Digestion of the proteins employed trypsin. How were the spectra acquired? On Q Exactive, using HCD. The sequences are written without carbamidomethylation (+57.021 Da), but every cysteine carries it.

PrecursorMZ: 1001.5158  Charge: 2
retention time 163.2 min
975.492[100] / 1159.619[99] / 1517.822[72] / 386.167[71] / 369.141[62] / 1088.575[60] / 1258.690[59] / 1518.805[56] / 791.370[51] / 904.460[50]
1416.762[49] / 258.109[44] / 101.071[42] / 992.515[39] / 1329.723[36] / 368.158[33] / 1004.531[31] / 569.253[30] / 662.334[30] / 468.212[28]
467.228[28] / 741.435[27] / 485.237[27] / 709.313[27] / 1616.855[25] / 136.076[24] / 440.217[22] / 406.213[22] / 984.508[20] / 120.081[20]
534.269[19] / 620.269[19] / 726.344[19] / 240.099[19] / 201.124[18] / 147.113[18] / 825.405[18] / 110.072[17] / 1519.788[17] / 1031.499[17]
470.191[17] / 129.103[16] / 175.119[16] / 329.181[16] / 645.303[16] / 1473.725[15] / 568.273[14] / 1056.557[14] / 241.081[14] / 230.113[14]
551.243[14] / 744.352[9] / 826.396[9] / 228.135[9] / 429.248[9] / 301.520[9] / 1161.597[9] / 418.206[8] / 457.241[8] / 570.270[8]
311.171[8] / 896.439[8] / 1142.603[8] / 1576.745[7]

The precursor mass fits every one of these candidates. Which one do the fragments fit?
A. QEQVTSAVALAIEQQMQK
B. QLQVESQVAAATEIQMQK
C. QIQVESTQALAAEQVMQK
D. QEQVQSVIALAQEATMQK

Answer: A
Counting the matched b and y ions gives 18 for A, 3 for B, 4 for C and 7 for D.

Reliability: confident, 99%
Assignments:
| m/z | ion |
|---|---|
| 101.071 | a1 |
| 129.103 | y1-H2O |
| 147.113 | y1 |
| 201.124 | int(VT) |
| 228.135 | int(QV) |
| 230.113 | a2 |
| 240.099 | b2-H2O |
| 241.081 | b2-NH3 |
| 258.109 | b2 |
| 311.171 | int(QVT-H2O) |
| 329.181 | int(QVT) |
| 368.158 | b3-H2O |
| 369.141 | b3-NH3 |
| 386.167 | b3 |
| 406.213 | y3 |
| 457.241 | a4 |
| 467.228 | b4-H2O |
| 468.212 | b4-NH3 |
| 485.237 | b4 |
| 534.269 | y4 |
| 568.273 | b5-H2O |
| 569.253 | b5-NH3 |
| 645.303 | y5-NH3 |
| 662.334 | y5 |
| 726.344 | b7-H2O |
| 744.352 | b7 |
| 791.370 | y6 |
| 825.405 | b8-H2O |
| 826.396 | b8-NH3 |
| 896.439 | b9-H2O |
| 904.460 | y7 |
| 975.492 | y8 |
| 992.515 | parent-H2O 2+ |
| 1088.575 | y9 |
| 1142.603 | y10-NH3 |
| 1159.619 | y10 |
| 1258.690 | y11 |
| 1329.723 | y12 |
| 1416.762 | y13 |
| 1517.822 | y14 |
| 1616.855 | y15 |